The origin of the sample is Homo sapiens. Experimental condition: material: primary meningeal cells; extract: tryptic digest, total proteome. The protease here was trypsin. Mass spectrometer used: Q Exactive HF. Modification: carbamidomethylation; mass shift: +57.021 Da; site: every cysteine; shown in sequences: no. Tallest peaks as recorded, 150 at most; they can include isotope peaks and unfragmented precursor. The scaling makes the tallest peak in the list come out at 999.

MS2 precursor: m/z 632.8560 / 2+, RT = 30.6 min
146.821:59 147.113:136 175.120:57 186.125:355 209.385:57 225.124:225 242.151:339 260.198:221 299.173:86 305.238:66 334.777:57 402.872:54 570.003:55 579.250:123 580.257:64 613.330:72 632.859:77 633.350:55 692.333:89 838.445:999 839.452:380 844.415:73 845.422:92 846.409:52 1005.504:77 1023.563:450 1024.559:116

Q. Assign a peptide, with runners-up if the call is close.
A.
* LQGKPQSHELK	0.99

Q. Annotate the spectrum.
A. y_1 147.113, internal GK 186.125, b_2-NH3 225.124, b_2 242.151, y_2 260.198, b_3 299.173, internal PQSHE 579.250, internal PQSHE 13C 580.257, y_5 613.330, precursor 2+ 632.859, y_7 838.445, y_7 13C 839.452, y_9 1023.563, y_9 13C 1024.559

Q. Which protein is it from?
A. NudC domain-containing protein 3 (NUDCD3, Q8IVD9), residues 316 to 326.